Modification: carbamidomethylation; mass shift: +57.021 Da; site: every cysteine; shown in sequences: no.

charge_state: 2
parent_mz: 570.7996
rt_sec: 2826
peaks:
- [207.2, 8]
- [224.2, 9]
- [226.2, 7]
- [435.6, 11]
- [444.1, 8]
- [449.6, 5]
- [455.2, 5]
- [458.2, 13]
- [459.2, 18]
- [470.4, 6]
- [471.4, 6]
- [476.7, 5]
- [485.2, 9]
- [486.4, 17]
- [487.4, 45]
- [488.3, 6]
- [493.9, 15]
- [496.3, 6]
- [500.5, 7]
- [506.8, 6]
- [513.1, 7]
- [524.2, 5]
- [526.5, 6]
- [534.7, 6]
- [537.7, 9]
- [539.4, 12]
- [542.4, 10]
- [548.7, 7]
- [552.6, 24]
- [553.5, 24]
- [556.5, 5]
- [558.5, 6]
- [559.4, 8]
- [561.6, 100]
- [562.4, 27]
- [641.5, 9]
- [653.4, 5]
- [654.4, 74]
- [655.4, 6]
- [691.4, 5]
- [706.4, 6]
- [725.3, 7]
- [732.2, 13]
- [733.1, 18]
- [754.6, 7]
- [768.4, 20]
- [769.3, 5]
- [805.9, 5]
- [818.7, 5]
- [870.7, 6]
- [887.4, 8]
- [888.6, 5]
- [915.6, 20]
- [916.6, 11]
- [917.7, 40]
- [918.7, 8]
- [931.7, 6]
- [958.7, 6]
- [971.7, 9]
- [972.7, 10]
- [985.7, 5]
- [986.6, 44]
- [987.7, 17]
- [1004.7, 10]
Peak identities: 226.2 [y2] | 487.4 [y4] | 917.7 [y8] | 459.2 [y8++] | 542.4 [y9++] | 224.2 [b2] | 539.4 [b5] | 654.4 [b6] | 768.4 [b7] | 915.6 [b8] | 986.6 [b9] | 493.9 [b9++] | 470.4 [y4-NH3] | 207.2 [b2-NH3] | 561.6 [precursor-H2O++] | 488.3 [y4 M+1] | 769.3 [b7 M+1] | 916.6 [b8 M+1] | 918.7 [y8 M+1] | 987.7 [b9 M+1]
Peptide: GR(+10)PFADNFAK(+8)
Est. probability: 0.99
PTMs: a heavy SILAC label on R2 and a heavy SILAC label on K10; Molecular formula: C39[13C]12H75N9[15N]6O14; Calculated monoisotopic mass: 1139.5843 Da; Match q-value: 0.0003; Organism: Staphylococcus aureus; Observed mass: 1139.585 Da; Order not fixed by the main ion series: P3-A5

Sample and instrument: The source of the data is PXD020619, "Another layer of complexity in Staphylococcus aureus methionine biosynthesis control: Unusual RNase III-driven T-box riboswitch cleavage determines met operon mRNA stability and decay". The sample analysed here came from Staphylococcus aureus subsp. aureus str. Newman. Proteins were digested with trypsin. Fragmentation = CID. Fragment m/z values are accurate only to about 0.5.